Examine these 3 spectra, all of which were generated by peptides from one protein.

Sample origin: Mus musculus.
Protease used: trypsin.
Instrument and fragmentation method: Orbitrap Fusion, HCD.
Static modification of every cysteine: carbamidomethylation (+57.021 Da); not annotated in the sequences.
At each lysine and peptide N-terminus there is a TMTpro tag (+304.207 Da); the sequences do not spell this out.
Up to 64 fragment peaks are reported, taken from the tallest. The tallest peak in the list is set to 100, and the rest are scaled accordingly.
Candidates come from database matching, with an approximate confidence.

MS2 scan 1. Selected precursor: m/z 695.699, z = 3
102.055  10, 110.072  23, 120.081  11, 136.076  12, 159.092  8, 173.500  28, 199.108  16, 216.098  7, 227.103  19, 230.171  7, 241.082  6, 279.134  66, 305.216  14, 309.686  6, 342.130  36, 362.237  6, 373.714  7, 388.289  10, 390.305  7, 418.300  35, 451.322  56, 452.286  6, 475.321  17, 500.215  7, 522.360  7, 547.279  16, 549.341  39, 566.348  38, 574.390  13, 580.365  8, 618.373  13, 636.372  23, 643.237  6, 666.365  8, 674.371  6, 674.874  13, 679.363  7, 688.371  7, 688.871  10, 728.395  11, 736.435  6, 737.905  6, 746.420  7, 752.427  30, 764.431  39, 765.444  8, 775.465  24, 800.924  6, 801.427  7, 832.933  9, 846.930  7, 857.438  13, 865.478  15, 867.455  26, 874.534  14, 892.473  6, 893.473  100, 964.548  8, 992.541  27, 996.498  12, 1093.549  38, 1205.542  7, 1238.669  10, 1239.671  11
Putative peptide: LMSQEVPEDWDK
Confidence: confident, 99%
Fragment ions:
102.055  10 imm. E, 110.072  23 none, 120.081  11 none, 136.076  12 none, 159.092  8 imm. W, 173.500  28 none, 199.108  16 int. PE-CO, 216.098  7 int. SQ, 227.103  19 int. PE, 230.171  7 none, 241.082  6 none, 279.134  66 none, 305.216  14 tag ion, 309.686  6 none, 342.130  36 int. PED, 362.237  6 none, 373.714  7 none, 388.289  10 none, 390.305  7 a1+, 418.300  35 b1+, 451.322  56 y1+, 452.286  6 none, 475.321  17 none, 500.215  7 none, 522.360  7 none, 547.279  16 y6++, 549.341  39 b2+, 566.348  38 y2+, 574.390  13 none, 580.365  8 none, 618.373  13 none, 636.372  23 b3+, 643.237  6 int. PEDWD, 666.365  8 none, 674.371  6 none, 674.874  13 none, 679.363  7 none, 688.371  7 none, 688.871  10 none, 728.395  11 none, 736.435  6 a4+, 737.905  6 none, 746.420  7 b4-H2O+, 752.427  30 y3+, 764.431  39 b4+, 765.444  8 none, 775.465  24 none, 800.924  6 none, 801.427  7 none, 832.933  9 none, 846.930  7 none, 857.438  13 none, 865.478  15 a5+, 867.455  26 y4+, 874.534  14 none, 892.473  6 none, 893.473  100 b5+, 964.548  8 a6+, 992.541  27 b6+, 996.498  12 y5+, 1093.549  38 y6+, 1205.542  7 none, 1238.669  10 none, 1239.671  11 none

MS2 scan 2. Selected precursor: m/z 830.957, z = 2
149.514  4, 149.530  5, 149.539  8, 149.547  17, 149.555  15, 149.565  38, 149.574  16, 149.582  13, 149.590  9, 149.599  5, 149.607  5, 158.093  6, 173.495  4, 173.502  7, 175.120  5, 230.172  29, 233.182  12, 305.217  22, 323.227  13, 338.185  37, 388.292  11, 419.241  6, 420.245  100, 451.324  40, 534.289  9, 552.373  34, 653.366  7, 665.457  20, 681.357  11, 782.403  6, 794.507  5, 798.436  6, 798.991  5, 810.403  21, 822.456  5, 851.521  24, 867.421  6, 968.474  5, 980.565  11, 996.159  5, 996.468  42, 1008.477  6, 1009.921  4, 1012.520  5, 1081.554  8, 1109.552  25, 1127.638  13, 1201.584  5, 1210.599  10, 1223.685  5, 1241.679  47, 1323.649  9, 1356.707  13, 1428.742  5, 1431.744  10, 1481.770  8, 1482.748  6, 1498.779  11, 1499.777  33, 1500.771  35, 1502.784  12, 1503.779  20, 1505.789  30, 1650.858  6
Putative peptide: N[Deamidated]NFEGEITK
Confidence: confident, 99%
Fragment ions:
149.514  4 none, 149.530  5 none, 149.539  8 none, 149.547  17 none, 149.555  15 none, 149.565  38 none, 149.574  16 none, 149.582  13 none, 149.590  9 none, 149.599  5 none, 149.607  5 none, 158.093  6 none, 173.495  4 none, 173.502  7 none, 175.120  5 none, 230.172  29 none, 233.182  12 none, 305.217  22 tag ion, 323.227  13 none, 338.185  37 none, 388.292  11 none, 419.241  6 none, 420.245  100 b1+, 451.324  40 y1+, 534.289  9 b2+, 552.373  34 y2+, 653.366  7 a3+, 665.457  20 y3+, 681.357  11 b3+, 782.403  6 a4+, 794.507  5 y4+, 798.436  6 none, 798.991  5 none, 810.403  21 b4+, 822.456  5 precursor-NH3++, 851.521  24 y5+, 867.421  6 b5+, 968.474  5 a6+, 980.565  11 y6+, 996.159  5 none, 996.468  42 b6+, 1008.477  6 none, 1009.921  4 none, 1012.520  5 none, 1081.554  8 a7+, 1109.552  25 b7+, 1127.638  13 y7+, 1201.584  5 none, 1210.599  10 b8+, 1223.685  5 none, 1241.679  47 y8+, 1323.649  9 none, 1356.707  13 none, 1428.742  5 none, 1431.744  10 none, 1481.770  8 none, 1482.748  6 none, 1498.779  11 none, 1499.777  33 none, 1500.771  35 none, 1502.784  12 none, 1503.779  20 none, 1505.789  30 none, 1650.858  6 none

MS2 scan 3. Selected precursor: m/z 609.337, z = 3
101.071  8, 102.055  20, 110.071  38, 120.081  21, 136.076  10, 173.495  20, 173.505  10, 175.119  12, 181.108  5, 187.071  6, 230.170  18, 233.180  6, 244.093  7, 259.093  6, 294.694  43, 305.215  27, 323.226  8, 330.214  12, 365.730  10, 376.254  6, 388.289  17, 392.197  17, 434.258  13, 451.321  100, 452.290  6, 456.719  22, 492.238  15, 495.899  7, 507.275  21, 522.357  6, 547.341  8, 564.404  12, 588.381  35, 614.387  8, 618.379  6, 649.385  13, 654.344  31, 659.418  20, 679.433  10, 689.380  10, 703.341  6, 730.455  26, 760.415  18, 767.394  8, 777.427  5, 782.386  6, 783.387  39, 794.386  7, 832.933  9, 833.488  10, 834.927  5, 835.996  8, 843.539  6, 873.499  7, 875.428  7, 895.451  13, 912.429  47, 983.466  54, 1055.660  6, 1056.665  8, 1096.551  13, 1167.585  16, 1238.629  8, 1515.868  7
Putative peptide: SN[Deamidated]FEEALAAHK
Confidence: confident, 98%
Fragment ions:
101.071  8 none, 102.055  20 imm. E, 110.071  38 imm. H, 120.081  21 imm. F, 136.076  10 none, 173.495  20 none, 173.505  10 none, 175.119  12 none, 181.108  5 none, 187.071  6 none, 230.170  18 none, 233.180  6 none, 244.093  7 none, 259.093  6 int. EE, 294.694  43 y2++, 305.215  27 tag ion, 323.226  8 none, 330.214  12 y3++, 365.730  10 y4++, 376.254  6 none, 388.289  17 none, 392.197  17 none, 434.258  13 none, 451.321  100 y1+, 452.290  6 none, 456.719  22 none, 492.238  15 none, 495.899  7 none, 507.275  21 b2+, 522.357  6 none, 547.341  8 none, 564.404  12 none, 588.381  35 y2+, 614.387  8 none, 618.379  6 none, 649.385  13 none, 654.344  31 b3+, 659.418  20 y3+, 679.433  10 none, 689.380  10 none, 703.341  6 none, 730.455  26 y4+, 760.415  18 none, 767.394  8 none, 777.427  5 none, 782.386  6 none, 783.387  39 b4+, 794.386  7 none, 832.933  9 none, 833.488  10 none, 834.927  5 none, 835.996  8 none, 843.539  6 y5+, 873.499  7 none, 875.428  7 none, 895.451  13 none, 912.429  47 b5+, 983.466  54 b6+, 1055.660  6 none, 1056.665  8 none, 1096.551  13 b7+, 1167.585  16 b8+, 1238.629  8 b9+, 1515.868  7 none

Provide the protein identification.
Protein disulfide-isomerase (P4hb, P09103).

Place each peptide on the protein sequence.
SNFEEALAAHK (34-44), NNFEGEITK (216-224), LMSQEVPEDWDK (357-368).

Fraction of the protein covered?
Coverage: 32 of 509 residues, 6%.